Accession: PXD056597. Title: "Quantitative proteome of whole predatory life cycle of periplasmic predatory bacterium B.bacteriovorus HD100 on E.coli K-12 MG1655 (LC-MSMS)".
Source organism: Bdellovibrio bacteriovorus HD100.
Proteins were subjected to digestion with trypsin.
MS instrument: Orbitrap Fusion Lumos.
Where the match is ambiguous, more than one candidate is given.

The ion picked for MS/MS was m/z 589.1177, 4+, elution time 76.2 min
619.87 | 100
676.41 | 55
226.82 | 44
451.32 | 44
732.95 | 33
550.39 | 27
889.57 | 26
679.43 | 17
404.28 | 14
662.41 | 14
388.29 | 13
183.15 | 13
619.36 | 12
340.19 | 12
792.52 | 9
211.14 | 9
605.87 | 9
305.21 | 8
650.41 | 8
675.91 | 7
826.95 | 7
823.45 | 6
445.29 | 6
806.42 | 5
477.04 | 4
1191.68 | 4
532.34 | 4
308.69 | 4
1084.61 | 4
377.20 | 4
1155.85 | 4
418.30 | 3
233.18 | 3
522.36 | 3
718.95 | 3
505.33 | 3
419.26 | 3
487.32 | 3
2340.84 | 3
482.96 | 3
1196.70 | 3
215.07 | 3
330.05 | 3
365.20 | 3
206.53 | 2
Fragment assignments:
y1 +K[+304.2071]: 451.32
y2 +V: 550.39
y3 +E: 679.43
y4 +L: 792.52
y5 +P: 889.57
y5 2+: 445.29
b1 +[+304.2071]-V: 404.28
b2 +T: 505.33
b5 +EDG: 806.42
b6 2+ +K[+304.2071]: 619.87
b7 2+ +I: 676.41
b8 2+ +L: 732.95
b2-H2O: 487.32
internal LP-CO: 183.15
internal LP: 211.14
internal PLE: 340.19
cleaved tag: 305.21
Suggested sequence: [+304.2071]-VTEDGK[+304.2071]ILPLEVK[+304.2071] [99%]
Mods: a TMTpro tag on the N-terminus, a TMTpro tag on K6 and a TMTpro tag on K13
Molecular formula: C89[13C]21H188N18[15N]6O30
Calculated monoisotopic mass: 2352.4450 Da
Cleavages seen: 10 of 12
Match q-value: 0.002
Protein match: Co-chaperonin GroES (groES, Q6MRI2)
Protein positions: 53-65
Observed mass: 2352.442 Da